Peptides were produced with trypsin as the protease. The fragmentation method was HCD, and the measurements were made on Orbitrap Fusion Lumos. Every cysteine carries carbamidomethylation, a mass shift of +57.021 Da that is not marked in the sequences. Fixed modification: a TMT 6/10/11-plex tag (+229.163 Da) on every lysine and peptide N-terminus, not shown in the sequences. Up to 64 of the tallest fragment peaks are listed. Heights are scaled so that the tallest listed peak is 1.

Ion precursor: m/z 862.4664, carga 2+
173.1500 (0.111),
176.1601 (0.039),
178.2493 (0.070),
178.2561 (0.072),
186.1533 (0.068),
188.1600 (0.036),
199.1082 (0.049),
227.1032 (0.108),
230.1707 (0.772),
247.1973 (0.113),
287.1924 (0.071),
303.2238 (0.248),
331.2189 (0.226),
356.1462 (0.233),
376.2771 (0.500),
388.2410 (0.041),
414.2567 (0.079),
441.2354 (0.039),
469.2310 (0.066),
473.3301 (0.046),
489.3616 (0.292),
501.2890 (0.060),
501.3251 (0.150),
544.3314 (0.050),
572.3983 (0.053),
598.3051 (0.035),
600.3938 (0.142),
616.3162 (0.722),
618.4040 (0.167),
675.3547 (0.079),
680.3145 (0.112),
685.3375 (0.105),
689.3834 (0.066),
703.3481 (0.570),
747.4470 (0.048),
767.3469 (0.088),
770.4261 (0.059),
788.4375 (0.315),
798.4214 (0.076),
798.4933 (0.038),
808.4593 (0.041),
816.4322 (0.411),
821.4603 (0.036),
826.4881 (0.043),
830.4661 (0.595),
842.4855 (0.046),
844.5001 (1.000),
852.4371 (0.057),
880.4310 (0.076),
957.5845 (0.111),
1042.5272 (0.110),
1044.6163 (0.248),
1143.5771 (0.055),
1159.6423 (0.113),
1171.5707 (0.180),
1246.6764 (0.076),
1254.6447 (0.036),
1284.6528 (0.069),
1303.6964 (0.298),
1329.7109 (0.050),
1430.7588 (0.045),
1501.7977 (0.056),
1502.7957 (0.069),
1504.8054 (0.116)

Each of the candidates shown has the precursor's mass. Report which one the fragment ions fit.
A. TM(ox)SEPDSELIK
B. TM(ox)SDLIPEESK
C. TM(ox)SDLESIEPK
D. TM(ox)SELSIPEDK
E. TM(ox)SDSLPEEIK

TM(ox)SDSLPEEIK, labeled E.

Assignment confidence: 0.99
Fragment matches: tag ion = 230.1707, a1+ = 303.2238, b1+ = 331.2189, int. PEE = 356.1462, y1+ = 376.2771, b2-CH4SO+ = 414.2567, int. LPEE = 469.2310, y2+ = 489.3616, b3-CH4SO+ = 501.2890, y3-H2O+ = 600.3938, b4-CH4SO+ = 616.3162, y3+ = 618.4040, b4+ = 680.3145, b5-CH4SO+ = 703.3481, y4+ = 747.4470, b5+ = 767.3469, b6-CH4SO+ = 816.4322, y5-H2O+ = 826.4881, parent-CH4SO++ = 830.4661, y5+ = 844.5001, a6+ = 852.4371, b6+ = 880.4310, y6+ = 957.5845, b8-CH4SO+ = 1042.5272, y7+ = 1044.6163, y8+ = 1159.6423, b9-CH4SO+ = 1171.5707, y9+ = 1246.6764, b10-CH4SO+ = 1284.6528, y10-CH4SO+ = 1329.7109